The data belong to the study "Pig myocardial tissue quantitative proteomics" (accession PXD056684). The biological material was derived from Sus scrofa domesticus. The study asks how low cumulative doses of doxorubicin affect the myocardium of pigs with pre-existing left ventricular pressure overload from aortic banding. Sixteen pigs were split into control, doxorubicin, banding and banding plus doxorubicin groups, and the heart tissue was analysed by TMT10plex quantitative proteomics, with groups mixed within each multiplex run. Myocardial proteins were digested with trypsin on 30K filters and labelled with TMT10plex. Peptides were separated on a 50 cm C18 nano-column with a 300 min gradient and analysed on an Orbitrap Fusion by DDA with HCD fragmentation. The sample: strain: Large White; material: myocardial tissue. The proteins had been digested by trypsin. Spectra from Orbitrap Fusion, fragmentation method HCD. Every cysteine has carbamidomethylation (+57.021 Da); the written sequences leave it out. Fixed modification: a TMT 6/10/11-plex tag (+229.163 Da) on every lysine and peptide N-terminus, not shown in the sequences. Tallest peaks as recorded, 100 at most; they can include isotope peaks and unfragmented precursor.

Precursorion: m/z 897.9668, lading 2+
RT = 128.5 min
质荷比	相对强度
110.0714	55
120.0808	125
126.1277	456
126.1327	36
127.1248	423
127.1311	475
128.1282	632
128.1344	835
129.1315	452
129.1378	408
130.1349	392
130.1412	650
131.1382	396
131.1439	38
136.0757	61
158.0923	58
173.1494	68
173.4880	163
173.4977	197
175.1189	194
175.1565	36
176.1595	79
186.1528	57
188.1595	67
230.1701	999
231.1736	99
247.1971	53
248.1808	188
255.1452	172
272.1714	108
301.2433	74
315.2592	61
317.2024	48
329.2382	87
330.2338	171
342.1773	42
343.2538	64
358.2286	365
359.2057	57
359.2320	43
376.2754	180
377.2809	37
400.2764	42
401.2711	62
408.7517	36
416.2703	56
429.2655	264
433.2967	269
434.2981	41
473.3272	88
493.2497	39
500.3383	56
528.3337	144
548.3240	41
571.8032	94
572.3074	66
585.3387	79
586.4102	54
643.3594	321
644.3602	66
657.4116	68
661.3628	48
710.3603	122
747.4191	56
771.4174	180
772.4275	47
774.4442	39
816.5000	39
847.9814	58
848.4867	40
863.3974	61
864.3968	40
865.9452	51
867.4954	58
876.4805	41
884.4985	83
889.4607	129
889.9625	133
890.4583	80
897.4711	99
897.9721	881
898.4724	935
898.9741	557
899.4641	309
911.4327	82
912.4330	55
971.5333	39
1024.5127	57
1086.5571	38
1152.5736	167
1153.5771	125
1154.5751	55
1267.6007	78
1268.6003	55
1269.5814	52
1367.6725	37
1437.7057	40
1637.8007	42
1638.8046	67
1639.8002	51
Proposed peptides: {"QAVDQISNGFFSPR": "near certain"}
PTMs: only the fixed ones | Explained intensity: 77% | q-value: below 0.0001 | Stretches of unproven order: G9-F11
Annotated peaks: 120.0808 -> imm(F), 126.1277 -> reporter ion, 126.1327 -> reporter ion, 127.1248 -> reporter ion, 127.1311 -> reporter ion, 128.1282 -> reporter ion, 128.1344 -> reporter ion, 129.1315 -> reporter ion, 129.1378 -> reporter ion, 130.1349 -> reporter ion, 130.1412 -> reporter ion, 131.1382 -> reporter ion, 131.1439 -> reporter ion, 158.0923 -> y1-NH3, 175.1189 -> y1, 230.1701 -> tag ion, 231.1736 -> tag ion 13C, 255.1452 -> y2-NH3, 272.1714 -> y2, 330.2338 -> a1, 342.1773 -> y3-NH3, 358.2286 -> b1, 359.2057 -> y3, 359.2320 -> b1 13C, 401.2711 -> a2, 429.2655 -> b2, 500.3383 -> a3, 528.3337 -> b3, 643.3594 -> b4, 644.3602 -> b4 13C, 710.3603 -> y6, 771.4174 -> b5, 772.4275 -> b5 13C, 884.4985 -> b6, 889.4607 -> parent-NH3(2+), 889.9625 -> parent-NH3(2+) 13C, 890.4583 -> parent-NH3(2+) 13C2, 897.9721 -> parent(2+), 898.4724 -> parent(2+) 13C, 898.9741 -> parent(2+) 13C2, 911.4327 -> y8, 912.4330 -> y8 13C, 971.5333 -> b7, 1024.5127 -> y9, 1152.5736 -> y10, 1153.5771 -> y10 13C, 1154.5751 -> y10 13C2, 1267.6007 -> y11, 1268.6003 -> y11 13C, 1437.7057 -> y13